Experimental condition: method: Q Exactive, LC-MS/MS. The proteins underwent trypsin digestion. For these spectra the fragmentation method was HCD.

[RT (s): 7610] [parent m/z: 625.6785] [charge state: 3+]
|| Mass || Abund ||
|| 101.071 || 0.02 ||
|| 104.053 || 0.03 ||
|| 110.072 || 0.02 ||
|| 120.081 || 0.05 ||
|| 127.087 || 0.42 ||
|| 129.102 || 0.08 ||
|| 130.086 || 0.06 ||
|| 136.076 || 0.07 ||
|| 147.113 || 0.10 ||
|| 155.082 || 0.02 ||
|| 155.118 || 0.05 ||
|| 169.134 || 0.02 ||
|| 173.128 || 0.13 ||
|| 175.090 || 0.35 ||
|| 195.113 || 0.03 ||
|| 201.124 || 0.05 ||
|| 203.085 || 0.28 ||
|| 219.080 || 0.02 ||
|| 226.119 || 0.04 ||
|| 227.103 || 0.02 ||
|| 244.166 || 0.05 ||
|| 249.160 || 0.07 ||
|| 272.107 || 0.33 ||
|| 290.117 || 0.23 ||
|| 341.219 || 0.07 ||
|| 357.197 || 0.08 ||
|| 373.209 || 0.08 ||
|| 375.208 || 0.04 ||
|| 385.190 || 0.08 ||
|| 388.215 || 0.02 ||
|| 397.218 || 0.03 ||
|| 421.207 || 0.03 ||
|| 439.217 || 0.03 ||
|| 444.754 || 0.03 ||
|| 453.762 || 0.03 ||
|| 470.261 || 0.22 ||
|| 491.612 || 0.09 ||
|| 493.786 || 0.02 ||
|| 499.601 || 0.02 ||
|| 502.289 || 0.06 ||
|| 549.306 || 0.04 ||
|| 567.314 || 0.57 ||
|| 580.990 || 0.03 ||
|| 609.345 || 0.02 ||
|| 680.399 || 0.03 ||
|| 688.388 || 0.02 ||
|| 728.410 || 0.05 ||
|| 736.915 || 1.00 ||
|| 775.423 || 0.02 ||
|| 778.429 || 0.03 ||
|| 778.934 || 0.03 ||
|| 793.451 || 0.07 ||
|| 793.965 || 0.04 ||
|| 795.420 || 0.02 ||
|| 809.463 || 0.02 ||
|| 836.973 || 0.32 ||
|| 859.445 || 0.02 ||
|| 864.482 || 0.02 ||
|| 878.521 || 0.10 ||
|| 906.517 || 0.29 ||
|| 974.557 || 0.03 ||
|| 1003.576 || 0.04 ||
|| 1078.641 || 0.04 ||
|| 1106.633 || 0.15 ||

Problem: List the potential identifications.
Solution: AMSIPQIRNPSLPPPEK
How sure: very strong

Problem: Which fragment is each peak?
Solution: 101.071: imm. Q, 104.053: imm. M, 129.102: y1-H2O, 130.086: y1-NH3, 147.113: y1, 173.128: int. SI-CO, 175.090: a2, 195.113: int. PP, 201.124: int. SI, 203.085: b2, 219.080: int. MS, 226.119: int. PQ, 227.103: int. PE, 272.107: b3-H2O, 290.117: b3, 373.209: y3, 385.190: b4-H2O, 421.207: int. PPPE, 470.261: y4, 549.306: y5-H2O, 567.314: y5, 609.345: int. PQIRN, 680.399: y6, 688.388: y12 2+, 736.915: y13 2+, 793.451: y14 2+, 836.973: y15 2+, 864.482: y8